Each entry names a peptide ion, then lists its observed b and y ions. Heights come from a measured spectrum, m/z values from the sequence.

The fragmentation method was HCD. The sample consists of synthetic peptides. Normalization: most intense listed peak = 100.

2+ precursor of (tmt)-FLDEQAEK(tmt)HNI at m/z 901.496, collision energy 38
246.145	4	y2
377.239	75	b1
383.204	23	y3
490.323	28	b2
605.350	100	b3
710.398	45	b8++
713.380	3	y10++
734.392	27	b4
740.462	38	y4
778.927	41	b9++
835.949	34	b10++
862.451	34	b5
869.504	17	y5
933.488	23	b6
940.541	16	y6
1062.531	32	b7
1068.600	9	y7
1197.642	23	y8
1312.669	14	y9
1425.754	11	y10

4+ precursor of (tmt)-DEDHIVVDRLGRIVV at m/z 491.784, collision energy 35
118.086	3	y1
217.155	2	y2
345.197	12	b1
363.666	43	b4++
406.777	19	y7++
420.208	9	b5++
459.289	14	y12+++
464.290	10	y8++
469.743	4	b6++
474.240	9	b2
497.632	4	y13+++
513.825	40	y9++
519.277	1	b7++
543.361	4	y5
563.359	100	y10++
576.790	1	b8++
589.267	72	b3
619.901	56	y11++
656.445	5	y6
688.430	2	y12++
726.326	22	b4

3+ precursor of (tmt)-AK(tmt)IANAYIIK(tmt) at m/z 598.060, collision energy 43
301.207	13	b1
329.736	32	b2++
376.276	77	y1
386.278	29	b3++
421.797	36	b4++
478.818	100	b5++
489.360	63	y2
514.337	69	b6++
595.869	40	b7++
602.444	28	y3
652.411	8	b8++
658.465	8	b2
708.953	1	b9++
746.487	1	y9++
765.507	13	y4
771.549	4	b3
836.544	8	y5
842.586	4	b4
950.587	5	y6
956.629	8	b5
1021.624	4	y7
1027.666	6	b6
1134.708	1	y8
1190.730	5	b7
1303.814	2	b8

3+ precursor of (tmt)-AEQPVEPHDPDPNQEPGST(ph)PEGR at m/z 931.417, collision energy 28
175.119	4	y1
232.140	11	y2
301.207	3	b1
430.250	8	b2
458.236	63	y4
558.308	22	b3
559.296	20	b8++
616.809	93	b9++
674.780	10	y12++
722.849	97	b11++
754.430	18	b5
780.820	8	y14++
828.397	7	b13++
880.356	24	y8
883.472	100	b6
955.389	26	y17++
956.947	51	b15++
1117.584	7	b8
1232.611	24	b9
1348.553	30	y12
1444.691	11	b11
1560.633	18	y14

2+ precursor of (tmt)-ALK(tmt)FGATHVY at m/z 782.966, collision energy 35
182.081	3	y1
281.150	3	y2
301.207	14	b1
414.291	10	b2
418.208	9	y3
488.323	15	b5++
519.256	3	y4
523.842	36	b6++
574.366	71	b7++
642.895	100	b8++
647.315	1	y6
692.429	20	b9++
771.549	9	b3
794.383	2	y7
918.618	5	b4
975.639	7	b5
1046.676	11	b6
1147.724	12	b7
1151.641	1	y8
1264.725	1	y9

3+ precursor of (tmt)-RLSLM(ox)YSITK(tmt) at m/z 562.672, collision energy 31
376.276	35	y1
423.757	26	b5++
477.323	100	y2
505.289	22	b6++
548.805	57	b7++
590.407	43	y3
605.347	22	b8++
655.871	9	b9++
677.440	35	y4
840.503	22	y5

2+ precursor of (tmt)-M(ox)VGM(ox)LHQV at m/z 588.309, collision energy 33
246.145	31	y2
377.206	5	b1
383.204	35	y3
465.741	80	b6++
476.274	4	b2
496.288	4	y4
529.770	100	b7++
533.295	8	b3
680.331	20	b4
700.345	2	y6
793.415	38	b5
799.413	2	y7
930.474	16	b6

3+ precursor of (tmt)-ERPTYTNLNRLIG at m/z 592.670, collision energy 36
189.123	15	y2
258.161	35	b2++
306.687	3	b3++
357.211	8	b4++
359.213	8	b1
438.742	12	b5++
458.309	5	y4
489.266	19	b6++
515.314	12	b2
532.298	9	y9++
546.288	76	b7++
572.352	100	y5
602.830	45	b8++
659.851	35	b9++
685.436	28	y6
709.399	17	y12++
799.478	41	y7
900.526	33	y8
1063.589	12	y9
1164.637	5	y10
1261.690	21	y11

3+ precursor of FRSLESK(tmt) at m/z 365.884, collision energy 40
152.592	3	b2++
196.108	3	b3++
304.177	74	b2
376.276	100	y1
391.209	71	b3
463.308	83	y2
504.293	15	b4
592.350	7	y3
633.336	3	b5